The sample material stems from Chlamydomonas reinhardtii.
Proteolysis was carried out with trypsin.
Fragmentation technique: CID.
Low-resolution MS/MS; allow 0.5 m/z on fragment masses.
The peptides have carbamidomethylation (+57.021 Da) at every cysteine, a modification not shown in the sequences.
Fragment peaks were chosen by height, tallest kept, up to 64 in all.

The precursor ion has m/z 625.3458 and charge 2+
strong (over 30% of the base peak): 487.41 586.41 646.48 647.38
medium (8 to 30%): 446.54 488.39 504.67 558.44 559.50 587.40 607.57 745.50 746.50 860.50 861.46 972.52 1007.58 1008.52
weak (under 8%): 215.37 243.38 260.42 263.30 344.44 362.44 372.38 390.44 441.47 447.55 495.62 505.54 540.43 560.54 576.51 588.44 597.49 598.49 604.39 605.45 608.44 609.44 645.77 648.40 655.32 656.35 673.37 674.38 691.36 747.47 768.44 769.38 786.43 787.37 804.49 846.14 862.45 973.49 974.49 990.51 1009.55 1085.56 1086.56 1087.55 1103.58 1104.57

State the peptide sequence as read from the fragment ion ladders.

The precursor at m/z 625.3458, charge 2+, has a neutral mass of 1248.677 Da.

From a start of water plus a proton (19.018), the y ions read from the C-terminal end:
y2 260.42: +241.40 = a gap that fits K/Q + L/I (order open)
y3 446.54: +186.12 = W
y4 559.50: +112.96 = L/I
y5 646.48: +86.98 = S
y6 745.50: +99.02 = V
y7 860.50: +115.00 = D
y8 1007.58: +147.08 = F
Intact peptide (MH+) less the final y ion: 242.10 = a gap that fits E + L/I, or K/Q + N (order open)

b series, reading in from the N-terminus, initial value a proton (1.007):
b ion 390.44: +389.43 = a gap, not read here
b ion 604.39: +213.95 = a gap that fits D + V, or L/I + T (order open)
b ion 691.36: +86.97 = S
b ion 804.49: +113.13 = L/I
b ion 1103.58: +299.09 = a gap that fits L/I + W (order open)
Between the last b ion and the whole peptide (MH+ - H2O): 128.09 = K/Q

b 1103.58 plus y 260.42 differs from the neutral mass plus two protons by 113.31 = L/I

The steps fix <gap 242.10>FDVSLWL(K/Q), where a mass stands for residues that they leave open. L is written for L/I.

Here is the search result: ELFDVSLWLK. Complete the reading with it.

Gap 242.10 -> EL (242.127)
Its calculated mass is 1248.675 Da, and the precursor gives 1248.677.

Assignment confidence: 0.99
Annotation: 646.48 (y5); 487.41 (b4-H2O); 647.38 (y5 M+1); 586.41 (b5-H2O); 1007.58 (y8); 860.50 (y7); 745.50 (y6); 559.50 (y4); 504.67 (y8²⁺); 446.54 (y3); 1008.52 (y8 M+1); 587.40 (b5-H2O M+1); 861.46 (y7 M+1); 746.50 (y6 M+1); 488.39 (b4-H2O M+1); 972.52 (b8-H2O); 560.54 (y4 M+1); 604.39 (b5); 673.37 (b6-H2O); 1085.56 (b9-H2O); 973.49 (b8-H2O M+1); 1086.56 (b9-H2O M+1); 260.42 (y2); 372.38 (b3-H2O); 447.55 (y3 M+1); 215.37 (a2); 786.43 (b7-H2O); 674.38 (b6-H2O M+1); 605.45 (b5 M+1); 1103.58 (b9); 390.44 (b3); 1104.57 (b9 M+1); 691.36 (b6); 804.49 (b7); 787.37 (b7-H2O M+1)